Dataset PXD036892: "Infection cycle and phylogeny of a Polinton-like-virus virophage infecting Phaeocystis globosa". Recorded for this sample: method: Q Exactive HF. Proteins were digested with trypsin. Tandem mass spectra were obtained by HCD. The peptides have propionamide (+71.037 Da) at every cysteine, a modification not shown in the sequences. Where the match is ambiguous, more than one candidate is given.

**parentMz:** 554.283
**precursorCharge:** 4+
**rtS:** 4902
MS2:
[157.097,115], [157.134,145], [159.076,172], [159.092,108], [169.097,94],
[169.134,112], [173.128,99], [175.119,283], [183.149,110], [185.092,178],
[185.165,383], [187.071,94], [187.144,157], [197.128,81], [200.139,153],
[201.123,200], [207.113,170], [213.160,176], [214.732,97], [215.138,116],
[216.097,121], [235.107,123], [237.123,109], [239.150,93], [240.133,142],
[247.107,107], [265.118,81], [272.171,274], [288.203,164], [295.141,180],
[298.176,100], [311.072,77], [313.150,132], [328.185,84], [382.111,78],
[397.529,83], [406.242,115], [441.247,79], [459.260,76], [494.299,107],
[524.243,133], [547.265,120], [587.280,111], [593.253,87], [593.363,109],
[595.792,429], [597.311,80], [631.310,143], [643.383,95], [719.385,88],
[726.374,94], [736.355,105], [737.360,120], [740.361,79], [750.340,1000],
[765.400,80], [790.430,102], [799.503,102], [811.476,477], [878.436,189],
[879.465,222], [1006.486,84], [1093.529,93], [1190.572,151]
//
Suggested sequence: LVYTIEAYAPSQKPEGERY
Assignment confidence: 0.99
Could also be: none close
Matched intensity: 39%
Backbone bonds with an ion: 10 of 18
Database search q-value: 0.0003
Measured neutral mass: 2213.103 Da
Residues the ladder does not order: L1-V2, Y3-E6, P14-E15, G16-Y19
Marked peaks: 524.243 is y4 | 750.340 is y6 | 878.436 is y7 | 1006.486 is y8 | 1093.529 is y9 | 547.265 is y9++ | 1190.572 is y10 | 595.792 is y10++ | 397.529 is y10+++ | 631.310 is y11++ | 213.160 is b2 | 719.385 is b6 | 790.430 is b7 | 587.280 is y10-NH3++ | 459.260 is b4-H2O | 185.165 is a2 | 295.141 is int PSQ-H2O | 313.150 is int PSQ | 441.247 is int PSQK